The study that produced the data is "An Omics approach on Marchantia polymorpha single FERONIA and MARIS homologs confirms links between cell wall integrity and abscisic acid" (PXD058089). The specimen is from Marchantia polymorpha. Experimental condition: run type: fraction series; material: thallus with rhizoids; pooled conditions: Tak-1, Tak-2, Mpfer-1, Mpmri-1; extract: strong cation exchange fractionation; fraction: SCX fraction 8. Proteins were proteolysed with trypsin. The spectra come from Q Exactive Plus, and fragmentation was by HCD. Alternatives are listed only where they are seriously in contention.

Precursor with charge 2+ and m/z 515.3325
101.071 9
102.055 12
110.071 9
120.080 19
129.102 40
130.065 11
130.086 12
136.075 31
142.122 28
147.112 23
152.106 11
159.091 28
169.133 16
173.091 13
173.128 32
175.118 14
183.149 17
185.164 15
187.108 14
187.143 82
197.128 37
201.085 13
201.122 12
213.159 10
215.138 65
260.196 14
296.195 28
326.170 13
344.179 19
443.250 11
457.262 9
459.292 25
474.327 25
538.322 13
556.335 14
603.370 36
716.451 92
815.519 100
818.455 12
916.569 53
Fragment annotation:
| m/z | ion |
|---|---|
| 102.055 | immonium E |
| 129.102 | y1-H2O |
| 130.086 | y1-NH3 |
| 147.112 | y1 |
| 173.128 | internal-TV-CO |
| 185.164 | internal-VL-CO |
| 187.143 | a2 |
| 197.128 | b2-H2O |
| 201.122 | internal-TV |
| 213.159 | internal-VL |
| 215.138 | b2 |
| 260.196 | y2 |
| 296.195 | b3-H2O |
| 326.170 | internal-LET-H2O |
| 344.179 | internal-LET |
| 443.250 | internal-TVLE |
| 457.262 | internal-LETL |
| 474.327 | y4 |
| 538.322 | b5-H2O |
| 556.335 | b5 |
| 603.370 | y5 |
| 716.451 | y6 |
| 815.519 | y7 |
| 916.569 | y8 |
ID: LTVLETLIK (prob. 99%)
Calculated mass: 1028.6481 Da
Cleavages seen: 7 of 8
Source protein: VHS domain-containing protein (AXG93_1276s1050, A0A176WGY4)
Residues: 61-69
Organism: Marchantia polymorpha
Neutral mass: 1028.650 Da
Residues the ladder does not order: T6-L7